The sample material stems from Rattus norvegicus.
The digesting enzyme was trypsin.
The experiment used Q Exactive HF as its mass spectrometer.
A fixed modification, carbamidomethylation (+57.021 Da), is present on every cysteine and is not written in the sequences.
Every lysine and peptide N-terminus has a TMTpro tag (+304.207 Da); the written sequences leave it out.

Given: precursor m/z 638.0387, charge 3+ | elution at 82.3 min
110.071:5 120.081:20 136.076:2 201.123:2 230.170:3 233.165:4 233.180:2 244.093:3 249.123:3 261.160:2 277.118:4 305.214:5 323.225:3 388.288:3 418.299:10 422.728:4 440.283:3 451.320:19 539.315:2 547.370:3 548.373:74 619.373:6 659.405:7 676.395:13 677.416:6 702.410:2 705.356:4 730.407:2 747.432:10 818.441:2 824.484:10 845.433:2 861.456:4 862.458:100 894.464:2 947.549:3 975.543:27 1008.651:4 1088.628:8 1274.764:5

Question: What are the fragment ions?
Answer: 451.320 is y1, 548.373 is y2, 677.416 is y3, 824.484 is y4, 418.299 is b1, 619.373 is b3, 676.395 is b4, 747.432 is b5, 862.458 is b6, 975.543 is b7, 1088.628 is b8, 659.405 is y3-H2O, 730.407 is b5-NH3, 845.433 is b6-NH3, 947.549 is a7, 233.165 is int. LF-CO, 244.093 is int. GAD, 249.123 is int. FE-CO, 261.160 is int. LF, 277.118 is int. FE, 120.081 is Imm-F, 305.214 is cleaved tag

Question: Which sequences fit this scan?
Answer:
#1 LSNGADILFEPK	0.99